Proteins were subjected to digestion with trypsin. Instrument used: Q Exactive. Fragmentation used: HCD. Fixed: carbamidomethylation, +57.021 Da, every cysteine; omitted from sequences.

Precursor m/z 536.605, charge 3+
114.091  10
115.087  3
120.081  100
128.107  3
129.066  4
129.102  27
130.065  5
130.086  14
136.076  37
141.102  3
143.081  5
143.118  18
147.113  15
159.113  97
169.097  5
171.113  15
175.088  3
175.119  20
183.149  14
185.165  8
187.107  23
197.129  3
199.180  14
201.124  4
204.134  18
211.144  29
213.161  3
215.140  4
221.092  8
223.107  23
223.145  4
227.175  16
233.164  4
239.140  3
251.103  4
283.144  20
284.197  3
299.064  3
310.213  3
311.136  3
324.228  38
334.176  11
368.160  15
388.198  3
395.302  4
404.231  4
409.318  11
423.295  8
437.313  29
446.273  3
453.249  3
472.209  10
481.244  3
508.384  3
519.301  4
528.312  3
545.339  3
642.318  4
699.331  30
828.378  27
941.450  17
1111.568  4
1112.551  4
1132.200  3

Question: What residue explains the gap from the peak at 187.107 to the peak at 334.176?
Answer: The gap equals 147.069 and corresponds to phenylalanine (F), which has a residue mass of 147.068.

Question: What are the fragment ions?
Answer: 175.119 y1, 472.209 y3, 642.318 y5, 699.331 y6, 828.378 y7, 1111.568 y10, 187.107 b2, 334.176 b3, 169.097 b2-H2O, 159.113 a2, 129.066 int. GA, 143.118 int. GL-CO, 171.113 int. GL, 199.180 int. LL-CO, 221.092 int. YG, 227.175 int. LL, 283.144 int. FY-CO, 284.197 int. GLL, 311.136 int. FY, 368.160 int. FYG, 481.244 int. FYGL, 120.081 imm. F, 136.076 imm. Y

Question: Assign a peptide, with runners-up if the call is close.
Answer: SVFYGLLEGAVCHR
Confidence: 0.99

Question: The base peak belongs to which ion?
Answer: m/z 120.081 is due to imm. F, that is, the immonium ion of phenylalanine.